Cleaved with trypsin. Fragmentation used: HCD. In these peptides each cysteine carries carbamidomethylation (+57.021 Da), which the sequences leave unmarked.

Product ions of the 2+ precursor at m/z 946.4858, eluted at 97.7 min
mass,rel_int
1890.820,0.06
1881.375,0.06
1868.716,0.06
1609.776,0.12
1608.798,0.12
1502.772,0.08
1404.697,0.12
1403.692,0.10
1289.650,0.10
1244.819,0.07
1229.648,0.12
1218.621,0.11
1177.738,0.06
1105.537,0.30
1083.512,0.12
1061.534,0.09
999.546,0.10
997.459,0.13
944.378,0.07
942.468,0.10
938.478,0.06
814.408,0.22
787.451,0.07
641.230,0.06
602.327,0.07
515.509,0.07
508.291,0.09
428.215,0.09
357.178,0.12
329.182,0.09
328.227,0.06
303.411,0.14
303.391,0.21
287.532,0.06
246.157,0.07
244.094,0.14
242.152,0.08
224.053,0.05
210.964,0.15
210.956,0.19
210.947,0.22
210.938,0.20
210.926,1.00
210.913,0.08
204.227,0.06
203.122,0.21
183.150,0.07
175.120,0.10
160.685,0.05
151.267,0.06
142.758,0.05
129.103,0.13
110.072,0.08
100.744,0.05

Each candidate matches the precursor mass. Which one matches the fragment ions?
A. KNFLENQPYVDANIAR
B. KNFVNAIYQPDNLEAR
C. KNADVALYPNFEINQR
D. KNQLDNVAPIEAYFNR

B, i.e. KNFVNAIYQPDNLEAR. b and y ions matched in the spectrum: 3 for A, 12 for B, 1 for C and 1 for D.

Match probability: 90%
Fragment ions: 175.12 = y1 | 246.16 = y2 | 602.33 = y5 | 814.41 = y7 | 942.47 = y8 | 1105.54 = y9 | 1218.62 = y10 | 1289.65 = y11 | 1403.69 = y12 | 1502.77 = y13 | 787.45 = b7 | 1404.70 = b12 | 1061.53 = b9-17 | 357.18 = internal-NLE | 428.22 = internal-NLEA